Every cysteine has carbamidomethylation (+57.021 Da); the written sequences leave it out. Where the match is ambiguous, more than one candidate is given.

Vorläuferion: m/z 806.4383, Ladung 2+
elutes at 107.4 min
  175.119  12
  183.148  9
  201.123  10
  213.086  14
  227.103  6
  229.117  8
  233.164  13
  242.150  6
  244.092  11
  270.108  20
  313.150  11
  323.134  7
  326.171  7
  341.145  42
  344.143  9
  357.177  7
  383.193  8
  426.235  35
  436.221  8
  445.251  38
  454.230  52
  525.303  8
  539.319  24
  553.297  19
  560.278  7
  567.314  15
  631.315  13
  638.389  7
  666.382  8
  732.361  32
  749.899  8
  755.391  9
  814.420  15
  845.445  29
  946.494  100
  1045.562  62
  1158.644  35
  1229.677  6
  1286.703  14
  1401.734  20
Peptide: LPDGALVTLTADAAAGR (99%)
Modifications: none | Monoisotopic mass: 1610.8628 Da | Precursor error: -0.5 ppm | Intensity explained: 89% | Backbone bonds with an ion: 13 of 16 | Precursor neutral mass: 1610.862 Da | Order not shown by the fragments: A13-G16
Peak identities:
  175.119  12 = y1
  183.148  9 = a2
  201.123  10 = int VT
  213.086  14 = int PD
  227.103  6 = ?
  229.117  8 = ?
  233.164  13 = ?
  242.150  6 = int GAL
  244.092  11 = int DGA
  270.108  20 = int PDG
  313.150  11 = ?
  323.134  7 = ?
  326.171  7 = b3
  341.145  42 = int PDGA
  344.143  9 = ?
  357.177  7 = int DGAL
  383.193  8 = b4
  426.235  35 = a5
  436.221  8 = b5-H2O
  445.251  38 = y5
  454.230  52 = b5
  525.303  8 = ?
  539.319  24 = a6
  553.297  19 = int PDGALV
  560.278  7 = y6
  567.314  15 = b6
  631.315  13 = y7
  638.389  7 = a7
  666.382  8 = b7
  732.361  32 = y8
  749.899  8 = y16^2+
  755.391  9 = ?
  814.420  15 = ?
  845.445  29 = y9
  946.494  100 = y10
  1045.562  62 = y11
  1158.644  35 = y12
  1229.677  6 = y13
  1286.703  14 = y14
  1401.734  20 = y15

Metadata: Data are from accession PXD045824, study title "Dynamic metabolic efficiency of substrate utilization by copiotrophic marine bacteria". Species in the dataset: Alteromonas macleodii and Ruegeria pomeroyi DSS-3. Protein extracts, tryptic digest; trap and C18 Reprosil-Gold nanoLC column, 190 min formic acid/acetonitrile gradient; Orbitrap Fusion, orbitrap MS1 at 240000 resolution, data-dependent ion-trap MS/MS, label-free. Conditions of this sample: strain: DSS-3; material: cells; medium: acetate. Digestion: trypsin. Instrument used: Orbitrap Fusion.